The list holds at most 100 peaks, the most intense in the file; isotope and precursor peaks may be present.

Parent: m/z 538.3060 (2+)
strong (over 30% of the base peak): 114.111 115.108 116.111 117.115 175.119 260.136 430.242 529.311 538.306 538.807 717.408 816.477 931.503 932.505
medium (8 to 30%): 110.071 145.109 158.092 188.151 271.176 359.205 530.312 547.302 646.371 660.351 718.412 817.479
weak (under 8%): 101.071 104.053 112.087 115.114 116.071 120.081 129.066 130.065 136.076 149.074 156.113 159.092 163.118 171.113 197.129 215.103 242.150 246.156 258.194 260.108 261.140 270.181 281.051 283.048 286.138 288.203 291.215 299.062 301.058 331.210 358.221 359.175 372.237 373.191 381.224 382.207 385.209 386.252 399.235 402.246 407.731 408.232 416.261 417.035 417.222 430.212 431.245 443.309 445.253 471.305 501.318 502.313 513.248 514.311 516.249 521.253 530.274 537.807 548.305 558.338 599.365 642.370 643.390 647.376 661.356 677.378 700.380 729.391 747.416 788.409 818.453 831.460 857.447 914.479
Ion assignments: 538.306 is precursor²⁺; 816.477 is y7; 260.136 is b1; 717.408 is y6; 116.111 is tag reporter; 117.115 is tag reporter; 115.108 is tag reporter; 114.111 is tag reporter; 175.119 is y1; 430.242 is b3; 529.311 is b4; 538.807 is precursor²⁺ M+1; 646.371 is y5; 547.302 is y4; 359.205 is b2; 817.479 is y7 M+1; 530.312 is b4 M+1; 158.092 is y1-NH3; 718.412 is y6 M+1; 145.109 is cleaved tag; 660.351 is b5; 271.176 is y2-NH3; 331.210 is a2; 260.108 is MQ internal; 416.261 is y3; 788.409 is b6; 647.376 is y5 M+1; 399.235 is y3-NH3; 402.246 is a3; 101.071 is Imm-Q; 431.245 is b3 M+1; 501.318 is a4; 288.203 is y2; 359.175 is VMQ internal; 104.053 is Imm-M; 115.114 is tag reporter; 548.305 is y4 M+1; 530.274 is y4-NH3; 373.191 is MQL internal; 270.181 is VAV internal; 112.087 is Imm-R-NH3; 261.140 is b1 M+1; 171.113 is VA internal; 700.380 is y6-NH3; 430.212 is AVMQ internal; 242.150 is QL internal; 661.356 is b5 M+1
Ranking:
- [+144.1021]-DVAVMQLR, 0.99
Modifications: an iTRAQ 4-plex tag on the N-terminus
Mass error: -0.3 ppm
Cleavages seen: 7 of 7
Protein: Coatomer subunit alpha (Copa, Q8CIE6)
Species: Mus musculus
Stretches of unproven order: none

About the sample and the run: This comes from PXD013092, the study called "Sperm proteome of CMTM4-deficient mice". Source organism: Mus musculus. Proteolysis: trypsin. Data acquired on Q Exactive.